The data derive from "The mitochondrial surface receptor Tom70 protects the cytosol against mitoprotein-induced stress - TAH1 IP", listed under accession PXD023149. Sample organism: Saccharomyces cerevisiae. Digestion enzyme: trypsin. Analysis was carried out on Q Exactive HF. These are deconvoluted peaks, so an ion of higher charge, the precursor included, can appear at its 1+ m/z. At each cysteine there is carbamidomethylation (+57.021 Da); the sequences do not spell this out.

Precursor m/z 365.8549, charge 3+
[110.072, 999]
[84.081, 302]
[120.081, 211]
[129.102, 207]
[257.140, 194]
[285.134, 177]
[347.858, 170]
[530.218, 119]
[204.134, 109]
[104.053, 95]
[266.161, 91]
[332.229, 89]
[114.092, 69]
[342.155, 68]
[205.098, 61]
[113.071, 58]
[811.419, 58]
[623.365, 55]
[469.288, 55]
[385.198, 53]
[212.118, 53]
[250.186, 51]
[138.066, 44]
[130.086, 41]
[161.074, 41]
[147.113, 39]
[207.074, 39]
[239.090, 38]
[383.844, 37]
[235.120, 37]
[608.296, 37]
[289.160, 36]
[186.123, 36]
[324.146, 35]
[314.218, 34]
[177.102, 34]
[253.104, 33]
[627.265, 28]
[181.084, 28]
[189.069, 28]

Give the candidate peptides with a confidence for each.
{"HFGMGPHKGK": 0.99}

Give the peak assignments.
84.081 = imm. K-NH3, 104.053 = imm. M, 110.072 = imm. H, 120.081 = imm. F, 129.102 = y1-H2O, 130.086 = y1-NH3, 147.113 = y1, 161.074 = internal GM-CO, 177.102 = internal FG-CO, 186.123 = y2-H2O, 189.069 = internal GM, 204.134 = y2, 205.098 = internal FG, 235.120 = internal PH, 257.140 = a2, 266.161 = internal HK, 285.134 = b2, 314.218 = y3-H2O, 324.146 = b3-H2O, 332.229 = y3, 342.155 = b3, 469.288 = y4, 530.218 = b5, 623.365 = y6, 627.265 = b6, 811.419 = y8

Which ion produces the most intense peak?
The signal at m/z 110.072 is annotated imm. H: the immonium ion of histidine.

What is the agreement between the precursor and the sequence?
The error is -1.4 ppm relative to the theoretical m/z of 365.8554.

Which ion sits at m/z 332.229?
m/z 332.229 corresponds to y3, i.e. the last 3 residues (KGK), charge 1+.